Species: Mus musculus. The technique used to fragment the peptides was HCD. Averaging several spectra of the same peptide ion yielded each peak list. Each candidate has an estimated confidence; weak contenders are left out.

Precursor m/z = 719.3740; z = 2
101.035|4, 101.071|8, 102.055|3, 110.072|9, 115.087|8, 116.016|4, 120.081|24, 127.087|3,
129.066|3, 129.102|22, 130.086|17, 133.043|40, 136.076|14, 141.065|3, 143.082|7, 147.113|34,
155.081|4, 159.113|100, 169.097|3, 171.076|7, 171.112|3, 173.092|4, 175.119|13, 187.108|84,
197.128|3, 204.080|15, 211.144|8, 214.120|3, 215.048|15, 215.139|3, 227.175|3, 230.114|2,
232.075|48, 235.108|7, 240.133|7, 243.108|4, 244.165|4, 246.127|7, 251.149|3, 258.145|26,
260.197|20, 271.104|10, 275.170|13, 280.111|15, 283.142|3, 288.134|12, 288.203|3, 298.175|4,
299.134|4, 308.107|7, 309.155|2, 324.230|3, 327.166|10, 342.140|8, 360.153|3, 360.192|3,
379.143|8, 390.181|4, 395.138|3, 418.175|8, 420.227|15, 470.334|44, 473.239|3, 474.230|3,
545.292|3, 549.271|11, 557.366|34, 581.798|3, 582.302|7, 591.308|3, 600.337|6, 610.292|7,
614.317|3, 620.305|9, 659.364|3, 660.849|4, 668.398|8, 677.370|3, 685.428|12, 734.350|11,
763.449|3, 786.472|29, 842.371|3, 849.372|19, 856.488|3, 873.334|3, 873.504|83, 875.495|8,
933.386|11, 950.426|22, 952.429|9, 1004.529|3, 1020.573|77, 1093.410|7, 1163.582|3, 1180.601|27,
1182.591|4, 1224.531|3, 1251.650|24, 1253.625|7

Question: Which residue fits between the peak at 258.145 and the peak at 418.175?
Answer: Measured gap 160.030 versus residue mass 160.031: a match to cysteine (C) with carbamidomethylation.

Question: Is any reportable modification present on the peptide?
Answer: Yes, the peptide carries carbamidomethylation on C4.

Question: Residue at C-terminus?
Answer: Lysine [K].

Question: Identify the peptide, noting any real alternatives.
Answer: SVAC[Carbamidomethyl]FSTQSPLLK
How sure: confident, 99%
Alternative assignments: n/a

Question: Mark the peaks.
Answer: 101.071 [Q immonium] | 120.081 [F immonium] | 129.102 [y1-18] | 130.086 [y1-17] | 133.043 [C(cam) immonium] | 147.113 [y1] | 159.113 [a2] | 169.097 [b2-18] | 171.112 [int VA] | 187.108 [b2] | 204.080 [int AC[Carbamidomethyl]-28] | 211.144 [int PL] | 227.175 [int LL] | 230.114 [int TQ] | 232.075 [int AC[Carbamidomethyl]] | 235.108 [int FS] | 240.133 [b3-18] | 258.145 [b3] | 260.197 [y2] | 280.111 [int C[Carbamidomethyl]F-28] | 298.175 [int SPL] | 308.107 [int C[Carbamidomethyl]F] | 324.230 [int PLL] | 379.143 [int AC[Carbamidomethyl]F] | 390.181 [a4] | 395.138 [int C[Carbamidomethyl]FS] | 418.175 [b4] | 470.334 [y4] | 557.366 [y5] | 581.798 [y10-18^2] | 668.398 [y6-17] | 685.428 [y6] | 786.472 [y7] | 873.504 [y8] | 1020.573 [y9] | 1163.582 [y10-17] | 1180.601 [y10] | 1251.650 [y11]

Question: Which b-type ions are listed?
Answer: b2, b3 and b4.

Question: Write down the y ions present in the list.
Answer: y1, y2, y4, y5, y6, y7, y8, y9, y10 and y11.

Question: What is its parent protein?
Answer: Vitamin D-binding protein (Gc, P21614), residues 381 to 393.